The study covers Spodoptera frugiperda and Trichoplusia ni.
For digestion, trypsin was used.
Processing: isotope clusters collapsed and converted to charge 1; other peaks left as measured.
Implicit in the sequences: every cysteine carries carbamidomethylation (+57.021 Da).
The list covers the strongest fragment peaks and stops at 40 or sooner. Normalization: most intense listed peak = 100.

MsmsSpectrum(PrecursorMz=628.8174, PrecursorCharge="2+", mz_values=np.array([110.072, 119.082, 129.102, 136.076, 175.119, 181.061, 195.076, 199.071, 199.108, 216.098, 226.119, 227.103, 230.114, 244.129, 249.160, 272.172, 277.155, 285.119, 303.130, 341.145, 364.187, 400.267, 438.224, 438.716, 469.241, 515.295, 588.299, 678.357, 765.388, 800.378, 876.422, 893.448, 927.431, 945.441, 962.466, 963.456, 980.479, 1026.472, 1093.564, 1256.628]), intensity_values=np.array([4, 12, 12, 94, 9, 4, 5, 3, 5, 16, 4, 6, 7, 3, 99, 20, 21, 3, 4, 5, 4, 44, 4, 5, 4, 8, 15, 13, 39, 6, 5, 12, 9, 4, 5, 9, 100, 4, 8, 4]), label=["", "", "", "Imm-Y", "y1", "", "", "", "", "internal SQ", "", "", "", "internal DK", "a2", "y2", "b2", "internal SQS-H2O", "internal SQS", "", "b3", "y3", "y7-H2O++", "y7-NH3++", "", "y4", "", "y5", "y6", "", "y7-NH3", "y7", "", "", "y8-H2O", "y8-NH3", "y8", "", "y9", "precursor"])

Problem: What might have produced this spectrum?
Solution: YISQSYDKPR - very strong